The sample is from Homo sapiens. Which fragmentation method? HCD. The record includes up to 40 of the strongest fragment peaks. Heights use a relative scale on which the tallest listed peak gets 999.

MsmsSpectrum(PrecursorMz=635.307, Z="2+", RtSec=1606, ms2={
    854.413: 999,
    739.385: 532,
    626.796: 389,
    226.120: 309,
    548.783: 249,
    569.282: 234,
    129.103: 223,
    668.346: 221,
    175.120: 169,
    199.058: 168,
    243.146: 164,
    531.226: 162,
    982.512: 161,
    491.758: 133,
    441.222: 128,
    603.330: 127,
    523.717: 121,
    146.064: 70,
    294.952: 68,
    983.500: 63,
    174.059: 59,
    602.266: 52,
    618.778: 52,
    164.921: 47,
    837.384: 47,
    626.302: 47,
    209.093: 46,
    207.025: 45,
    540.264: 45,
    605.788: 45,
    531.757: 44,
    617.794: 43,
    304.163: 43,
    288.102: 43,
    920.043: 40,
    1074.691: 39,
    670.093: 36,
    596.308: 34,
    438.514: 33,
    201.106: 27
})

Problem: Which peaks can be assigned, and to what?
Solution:
- a1, 146.064
- b1, 174.059
- y1, 175.120
- internal NK, 243.146
- b2, 288.102
- y2, 304.163
- y3, 441.222
- y8 2+, 491.758
- b4, 531.226
- y9-NH3 2+, 540.264
- y9 2+, 548.783
- y4, 569.282
- b5, 602.266
- p-H2O 2+, 626.302
- p-NH3 2+, 626.796
- y5, 668.346
- y6, 739.385
- y7-NH3, 837.384
- y7, 854.413
- y8, 982.512

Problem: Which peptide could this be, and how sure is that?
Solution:
1) (+42.01)-MNKDAVQHER, 99%

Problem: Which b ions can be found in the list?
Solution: b1, b2, b4 and b5.

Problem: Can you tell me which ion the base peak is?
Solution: The peak at m/z 854.413 comes from y7, that is, the last 7 residues (DAVQHER), charge 1+.